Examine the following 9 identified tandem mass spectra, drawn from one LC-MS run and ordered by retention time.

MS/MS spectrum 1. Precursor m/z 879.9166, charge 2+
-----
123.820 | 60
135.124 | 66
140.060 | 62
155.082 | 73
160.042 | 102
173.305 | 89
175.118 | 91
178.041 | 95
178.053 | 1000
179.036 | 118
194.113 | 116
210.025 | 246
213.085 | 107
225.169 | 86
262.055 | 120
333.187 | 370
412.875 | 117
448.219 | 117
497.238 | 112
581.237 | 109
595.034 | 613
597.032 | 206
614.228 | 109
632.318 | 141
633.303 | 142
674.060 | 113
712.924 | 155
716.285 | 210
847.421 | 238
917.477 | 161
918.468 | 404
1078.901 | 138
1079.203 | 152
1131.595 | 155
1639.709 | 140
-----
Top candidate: ANDPTENVATIANN(deam)GTR, probability 90%
PTMs: deamidation on N14; Chemical formula: C70H115N23O30; Calculated mass: 1757.8180 Da; Error: +0.4 ppm
Labelled peaks:
175.118,y1
333.187,y3
448.219,y4
633.303,y6
847.421,y8
918.468,y9
1131.595,y11

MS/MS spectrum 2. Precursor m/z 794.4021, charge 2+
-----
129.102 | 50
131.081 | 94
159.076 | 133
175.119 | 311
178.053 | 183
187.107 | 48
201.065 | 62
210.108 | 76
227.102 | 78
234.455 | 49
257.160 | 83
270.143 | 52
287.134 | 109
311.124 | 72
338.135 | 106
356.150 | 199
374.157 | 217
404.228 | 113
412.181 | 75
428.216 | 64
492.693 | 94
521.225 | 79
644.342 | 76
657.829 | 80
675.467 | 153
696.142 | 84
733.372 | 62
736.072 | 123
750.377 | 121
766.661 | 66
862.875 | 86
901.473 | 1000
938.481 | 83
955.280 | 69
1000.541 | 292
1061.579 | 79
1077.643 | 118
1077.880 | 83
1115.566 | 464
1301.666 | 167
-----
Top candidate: SAQSVDVPESAITGAR, probability 90%
PTMs: none; Chemical formula: C65H110N20O26; Calculated mass: 1586.7900 Da; Error: -0.2 ppm
Labelled peaks:
175.119,y1
404.228,y4
901.473,y9
1000.541,y10
1115.566,y11
1301.666,y13
159.076,b2
287.134,b3
131.081,a2
187.107,int SV
227.102,int PE

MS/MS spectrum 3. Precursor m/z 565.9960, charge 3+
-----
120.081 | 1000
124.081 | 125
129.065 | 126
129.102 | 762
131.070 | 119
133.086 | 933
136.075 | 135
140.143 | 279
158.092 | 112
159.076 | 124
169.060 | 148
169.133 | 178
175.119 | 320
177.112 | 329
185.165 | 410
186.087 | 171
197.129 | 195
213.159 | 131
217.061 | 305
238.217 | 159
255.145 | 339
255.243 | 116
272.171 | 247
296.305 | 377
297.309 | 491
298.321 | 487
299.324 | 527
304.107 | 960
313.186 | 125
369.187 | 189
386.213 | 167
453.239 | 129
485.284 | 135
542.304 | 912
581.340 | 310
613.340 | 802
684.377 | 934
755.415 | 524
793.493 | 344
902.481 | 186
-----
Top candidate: VIKPVAGQFAAAGVNPR at M+1, probability 99%
PTMs: none; Chemical formula: C77H127N23O20; Calculated mass: 1693.9628 Da
Labelled peaks:
175.119,y1
272.171,y2
386.213,y3
485.284,y4
542.304,y5
613.340,y6
684.377,y7
755.415,y8
902.481,y9
213.159,b2
793.493,b8
158.092,y1-NH3
255.145,y2-NH3
369.187,y3-NH3
185.165,a2
129.065,int AG
169.133,int PV-CO
186.087,int GQ
197.129,int PV
120.081,immonium F

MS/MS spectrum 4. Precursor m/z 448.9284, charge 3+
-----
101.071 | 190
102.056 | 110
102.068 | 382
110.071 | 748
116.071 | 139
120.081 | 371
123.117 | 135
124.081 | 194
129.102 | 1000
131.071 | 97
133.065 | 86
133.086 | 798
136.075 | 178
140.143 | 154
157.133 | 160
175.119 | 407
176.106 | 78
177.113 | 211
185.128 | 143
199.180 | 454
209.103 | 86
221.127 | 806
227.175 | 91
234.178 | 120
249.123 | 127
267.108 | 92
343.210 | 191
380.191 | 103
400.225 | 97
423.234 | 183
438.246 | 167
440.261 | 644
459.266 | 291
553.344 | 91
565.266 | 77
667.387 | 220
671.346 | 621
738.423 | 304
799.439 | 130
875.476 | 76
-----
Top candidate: LILEHANIPPAR at M+1, probability 90%
PTMs: none; Chemical formula: C61H102N18O16; Calculated mass: 1342.7721 Da
Labelled peaks:
175.119,y1
343.210,y3
440.261,y4
553.344,y5
667.387,y6
738.423,y7
875.476,y8
438.246,y8^2
227.175,b2
423.234,y4-NH3
199.180,a2
380.191,int LEH
102.056,immonium E
110.071,immonium H

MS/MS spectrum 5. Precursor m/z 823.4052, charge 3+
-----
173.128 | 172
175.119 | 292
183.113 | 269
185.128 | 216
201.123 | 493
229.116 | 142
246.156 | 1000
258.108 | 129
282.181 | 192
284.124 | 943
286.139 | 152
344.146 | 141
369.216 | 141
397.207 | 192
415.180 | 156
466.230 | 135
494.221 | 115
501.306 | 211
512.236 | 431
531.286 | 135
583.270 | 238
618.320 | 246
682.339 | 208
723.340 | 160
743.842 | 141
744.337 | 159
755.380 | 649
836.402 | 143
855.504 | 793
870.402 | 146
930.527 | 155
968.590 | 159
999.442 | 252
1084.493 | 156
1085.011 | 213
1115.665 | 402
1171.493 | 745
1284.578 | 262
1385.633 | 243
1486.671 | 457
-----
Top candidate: ISVPADLDAVTTIGDEDHSGIDAR at M+1, probability 99%
PTMs: none; Chemical formula: C103H167N29O41; Calculated mass: 2466.1874 Da
Labelled peaks:
175.119,y1
246.156,y2
531.286,y5
618.320,y6
755.380,y7
870.402,y8
999.442,y9
1171.493,y11
1284.578,y12
1385.633,y13
1486.671,y14
743.842,y14^2
1084.493,y21^2
723.340,y21^3
201.123,b2
183.113,b2-H2O
282.181,b3-H2O
173.128,a2
229.116,int DL
284.124,int PAD
286.139,int DAV
344.146,int DLD
397.207,int PADL
415.180,int ADLD
512.236,int PADLD
583.270,int PADLDA

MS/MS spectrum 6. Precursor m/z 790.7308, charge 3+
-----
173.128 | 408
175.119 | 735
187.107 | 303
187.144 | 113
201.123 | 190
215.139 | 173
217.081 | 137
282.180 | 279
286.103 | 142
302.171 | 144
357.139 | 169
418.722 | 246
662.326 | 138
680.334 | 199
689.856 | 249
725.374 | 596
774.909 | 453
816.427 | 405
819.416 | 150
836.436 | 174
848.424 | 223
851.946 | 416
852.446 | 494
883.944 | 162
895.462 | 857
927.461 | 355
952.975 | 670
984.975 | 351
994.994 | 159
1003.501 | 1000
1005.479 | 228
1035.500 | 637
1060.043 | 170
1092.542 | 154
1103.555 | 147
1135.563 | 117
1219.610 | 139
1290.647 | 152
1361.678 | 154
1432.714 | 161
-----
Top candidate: VSITDSAM(ox)VAAATLADRYINDR at M+1, probability 99%
PTMs: oxidation on M8; Chemical formula: C99H165N29O36S; Calculated mass: 2368.1693 Da
Labelled peaks:
175.119,y1
680.334,y5
836.436,y6
418.722,y6^2
689.856,y12^2
725.374,y13^2
774.909,y14^2
848.424,y15^2
883.944,y16^2
927.461,y17^2
984.975,y18^2
1035.500,y19^2
1135.563,y21^2
187.107,b2
662.326,y5-H2O
819.416,y6-NH3
1005.479,y8-NH3
1219.610,y10-NH3
1290.647,y11-NH3
1361.678,y12-NH3
1432.714,y13-NH3
816.427,y15-CH4SO^2
851.946,y16-CH4SO^2
895.462,y17-CH4SO^2
952.975,y18-CH4SO^2
1003.501,y19-CH4SO^2
1103.555,y21-CH4SO^2
282.180,b3-H2O
173.128,int SI-CO
187.144,int IT-CO
201.123,int SI
215.139,int IT
217.081,int TD
302.171,int SIT
852.446,y16-CH4SO^2 13C

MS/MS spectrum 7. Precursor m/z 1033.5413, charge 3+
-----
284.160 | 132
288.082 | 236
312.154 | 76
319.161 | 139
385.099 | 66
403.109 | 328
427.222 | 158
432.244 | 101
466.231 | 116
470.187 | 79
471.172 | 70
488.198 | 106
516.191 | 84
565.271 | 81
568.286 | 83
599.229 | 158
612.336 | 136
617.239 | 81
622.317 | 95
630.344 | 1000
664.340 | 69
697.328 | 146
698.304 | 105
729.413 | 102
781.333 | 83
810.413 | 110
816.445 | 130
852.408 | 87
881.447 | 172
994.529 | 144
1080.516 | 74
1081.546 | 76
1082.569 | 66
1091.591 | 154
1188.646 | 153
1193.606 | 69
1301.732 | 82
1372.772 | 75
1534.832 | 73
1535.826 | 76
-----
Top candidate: DGDDLTVTVPVSFHELALGTTLSVPTLDGK at M+1, probability 90%
PTMs: none; Chemical formula: C137H221N33O48; Calculated mass: 3096.5867 Da
Labelled peaks:
319.161,y3
432.244,y4
630.344,y6
729.413,y7
816.445,y8
1188.646,y12
1301.732,y13
1372.772,y14
1091.591,y21^2
288.082,b3
403.109,b4
516.191,b5
617.239,b6
612.336,y6-H2O
385.099,b4-H2O
599.229,b6-H2O
698.304,b7-H2O
488.198,a5
284.160,int PVS
568.286,int PVSFH
697.328,int PVSFHE

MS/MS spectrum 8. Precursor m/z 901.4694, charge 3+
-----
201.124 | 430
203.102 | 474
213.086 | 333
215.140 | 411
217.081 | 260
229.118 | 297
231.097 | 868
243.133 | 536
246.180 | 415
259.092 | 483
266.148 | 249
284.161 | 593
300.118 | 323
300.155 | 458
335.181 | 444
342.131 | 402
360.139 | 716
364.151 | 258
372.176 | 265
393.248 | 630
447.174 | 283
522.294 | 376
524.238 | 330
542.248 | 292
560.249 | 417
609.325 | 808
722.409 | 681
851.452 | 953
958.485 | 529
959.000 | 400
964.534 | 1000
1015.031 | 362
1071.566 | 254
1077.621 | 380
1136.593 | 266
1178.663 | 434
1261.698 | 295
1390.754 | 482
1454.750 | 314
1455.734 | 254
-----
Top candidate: LSTEELLDAFKEM(ox)TLLELSEFVK at M+1, probability 99%
PTMs: oxidation on M13; Chemical formula: C122H197N25O41S; Calculated mass: 2700.3820 Da
Labelled peaks:
246.180,y2
393.248,y3
522.294,y4
609.325,y5
722.409,y6
851.452,y7
964.534,y8
1077.621,y9
1178.663,y10
1454.750,y12
958.485,y16^2
1015.031,y17^2
1071.566,y18^2
201.124,b2
560.249,b5
1261.698,y11-CH4SO
1390.754,y12-CH4SO
284.161,b3-H2O
542.248,b5-H2O
203.102,int TE-CO
213.086,int TE-H2O
215.140,int TL
217.081,int SE
229.118,int LD
231.097,int TE
243.133,int EL
259.092,int EE
300.155,int LDA
342.131,int TEE-H2O
360.139,int TEE
364.151,int SEF
372.176,int EEL
447.174,int STEE

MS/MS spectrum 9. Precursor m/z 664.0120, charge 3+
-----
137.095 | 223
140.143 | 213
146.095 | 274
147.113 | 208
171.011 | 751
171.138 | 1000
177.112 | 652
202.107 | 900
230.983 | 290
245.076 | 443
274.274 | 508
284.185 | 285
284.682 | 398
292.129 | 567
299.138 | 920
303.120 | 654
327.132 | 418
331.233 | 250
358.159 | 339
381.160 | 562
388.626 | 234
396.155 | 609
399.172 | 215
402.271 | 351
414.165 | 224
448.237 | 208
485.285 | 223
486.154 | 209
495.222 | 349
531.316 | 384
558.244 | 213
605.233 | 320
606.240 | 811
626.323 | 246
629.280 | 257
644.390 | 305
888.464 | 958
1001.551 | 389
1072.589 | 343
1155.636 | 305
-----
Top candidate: YYSVIYQAIDEIEAALK at M+1, probability 99%
PTMs: none; Chemical formula: C93H141N19O29; Calculated mass: 1988.0143 Da
Labelled peaks:
147.113,y1
331.233,y3
402.271,y4
531.316,y5
644.390,y6
888.464,y8
1001.551,y9
1072.589,y10
327.132,b2
414.165,b3
626.323,b5
396.155,b3-H2O
495.222,b4-H2O
299.138,a2
358.159,int IDE

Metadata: Species of origin: Mycolicibacterium smegmatis MC2 155. Protease: trypsin. Note that the instrument was Q Exactive.